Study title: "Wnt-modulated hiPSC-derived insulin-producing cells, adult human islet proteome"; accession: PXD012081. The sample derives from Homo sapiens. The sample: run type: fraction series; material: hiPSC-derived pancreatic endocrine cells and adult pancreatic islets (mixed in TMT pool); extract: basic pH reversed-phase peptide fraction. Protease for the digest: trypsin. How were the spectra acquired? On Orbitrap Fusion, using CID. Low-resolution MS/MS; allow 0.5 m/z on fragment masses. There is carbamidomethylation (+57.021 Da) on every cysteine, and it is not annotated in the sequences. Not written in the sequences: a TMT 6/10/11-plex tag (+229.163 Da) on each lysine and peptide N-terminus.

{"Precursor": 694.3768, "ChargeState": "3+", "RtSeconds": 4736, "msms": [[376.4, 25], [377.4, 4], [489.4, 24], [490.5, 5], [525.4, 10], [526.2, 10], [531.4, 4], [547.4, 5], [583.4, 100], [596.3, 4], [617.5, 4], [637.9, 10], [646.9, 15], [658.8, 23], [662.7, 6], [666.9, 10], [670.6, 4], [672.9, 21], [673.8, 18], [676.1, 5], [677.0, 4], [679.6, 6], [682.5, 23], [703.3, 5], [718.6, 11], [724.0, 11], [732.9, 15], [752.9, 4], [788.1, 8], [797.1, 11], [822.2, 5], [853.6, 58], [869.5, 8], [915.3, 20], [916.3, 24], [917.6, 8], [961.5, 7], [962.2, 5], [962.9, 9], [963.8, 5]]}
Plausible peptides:
- M(+15.99)CADVLQQTATQIK: highly likely
Error: +1.1 ppm; Observed mass: 2080.109 Da
Assigned peaks: y1 376.4, y2 489.4, y2 isotope 490.5, b8++ 596.3, y3 617.5, b9-H2O++ 637.9, b9++ 646.9, b10++ 682.5, y4 718.6, b11-H2O++ 724.0, b11++ 732.9, b12-H2O++ 788.1, b12++ 797.1, b6-H2O 917.6